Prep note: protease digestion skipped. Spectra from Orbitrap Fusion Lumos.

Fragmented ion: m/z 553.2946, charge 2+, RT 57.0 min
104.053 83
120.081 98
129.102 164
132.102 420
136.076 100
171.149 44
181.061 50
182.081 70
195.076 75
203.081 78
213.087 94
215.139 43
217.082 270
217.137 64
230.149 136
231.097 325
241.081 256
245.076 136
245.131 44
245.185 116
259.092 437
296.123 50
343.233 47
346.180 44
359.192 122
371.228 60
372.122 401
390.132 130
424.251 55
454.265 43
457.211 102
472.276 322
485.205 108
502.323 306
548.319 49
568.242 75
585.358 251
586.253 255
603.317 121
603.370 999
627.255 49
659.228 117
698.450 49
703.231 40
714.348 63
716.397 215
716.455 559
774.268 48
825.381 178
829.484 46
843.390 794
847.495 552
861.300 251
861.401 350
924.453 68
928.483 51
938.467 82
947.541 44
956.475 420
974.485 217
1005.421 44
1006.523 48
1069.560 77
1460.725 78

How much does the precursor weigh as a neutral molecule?
That works out to 1104.575 Da: (m/z − 1.00728) × 2.

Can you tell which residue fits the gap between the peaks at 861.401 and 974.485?
They sit 113.084 apart, and that matches leucine or isoleucine (L/I) (residue mass 113.084).

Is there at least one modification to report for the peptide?
Negative.

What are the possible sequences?
EEMLTKELL (0.99)

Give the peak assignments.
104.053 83 immonium M
120.081 98 n/a
129.102 164 n/a
132.102 420 y1
136.076 100 n/a
171.149 44 n/a
181.061 50 n/a
182.081 70 n/a
195.076 75 n/a
203.081 78 n/a
213.087 94 n/a
215.139 43 int. LT
217.082 270 n/a
217.137 64 int. ML-CO
230.149 136 int. TK
231.097 325 a2
241.081 256 b2-H2O
245.076 136 n/a
245.131 44 int. ML
245.185 116 y2
259.092 437 b2
296.123 50 n/a
343.233 47 int. LTK
346.180 44 int. MLT
359.192 122 int. TKE
371.228 60 int. KEL
372.122 401 b3-H2O
390.132 130 b3
424.251 55 y7++
454.265 43 n/a
457.211 102 n/a
472.276 322 int. LTKE
485.205 108 b4-H2O
502.323 306 y4
548.319 49 n/a
568.242 75 n/a
585.358 251 y5-H2O
586.253 255 b5-H2O
603.317 121 n/a
603.370 999 y5
627.255 49 n/a
659.228 117 n/a
698.450 49 y6-H2O
703.231 40 n/a
714.348 63 b6-H2O
716.397 215 n/a
716.455 559 y6
774.268 48 n/a
825.381 178 n/a
829.484 46 y7-H2O
843.390 794 b7-H2O
847.495 552 y7
861.300 251 n/a
861.401 350 b7
924.453 68 n/a
928.483 51 n/a
938.467 82 n/a
947.541 44 n/a
956.475 420 b8-H2O
974.485 217 b8
1005.421 44 n/a
1006.523 48 n/a
1069.560 77 n/a
1460.725 78 n/a

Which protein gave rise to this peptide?
BAG family molecular chaperone regulator 4 (BAG4, O95429), residues 413 to 421.

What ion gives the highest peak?
m/z 603.370 is assigned as y5, that is, the last 5 residues (TKELL), charge 1+.

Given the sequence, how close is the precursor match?
By calculation the m/z is 553.2941, which means an error of +0.9 ppm.

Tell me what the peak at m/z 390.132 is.
Peak m/z 390.132 -> b3: the first 3 residues (EEM), charge 1+.